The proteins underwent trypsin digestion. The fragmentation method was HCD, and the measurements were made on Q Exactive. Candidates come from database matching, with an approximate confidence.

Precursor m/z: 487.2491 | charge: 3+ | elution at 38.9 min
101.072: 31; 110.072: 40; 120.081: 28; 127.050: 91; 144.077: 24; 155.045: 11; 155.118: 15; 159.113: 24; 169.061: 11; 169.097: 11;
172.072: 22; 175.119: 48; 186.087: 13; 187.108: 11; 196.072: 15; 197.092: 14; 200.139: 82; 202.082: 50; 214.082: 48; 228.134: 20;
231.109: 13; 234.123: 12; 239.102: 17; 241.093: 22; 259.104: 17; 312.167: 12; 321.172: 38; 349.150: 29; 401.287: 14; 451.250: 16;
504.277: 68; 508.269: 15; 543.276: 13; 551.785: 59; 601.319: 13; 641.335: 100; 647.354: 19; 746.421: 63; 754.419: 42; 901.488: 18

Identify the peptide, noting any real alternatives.
[Carbamidomethyl]-NSVSNFLHSLER - strong, 85%

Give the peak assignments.
110.072 -> imm H, 120.081 -> imm F, 144.077 -> a1, 159.113 -> internal-SV-CO, 169.097 -> internal-SV-H2O, 172.072 -> b1, 175.119 -> y1, 187.108 -> internal-SV, 202.082 -> internal-SN, 231.109 -> a2, 241.093 -> b2-H2O, 259.104 -> b2, 312.167 -> y5-H2O^2+, 321.172 -> y5^2+, 349.150 -> internal-SNF, 451.250 -> y7^2+, 504.277 -> y4, 508.269 -> y8^2+, 543.276 -> y9-NH3^2+, 551.785 -> y9^2+, 601.319 -> y10^2+, 641.335 -> y5, 754.419 -> y6, 901.488 -> y7

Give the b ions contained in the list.
b1 and b2.

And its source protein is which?
Acetyl-CoA carboxylase 1 (ACACA, Q13085), residues 646 to 657.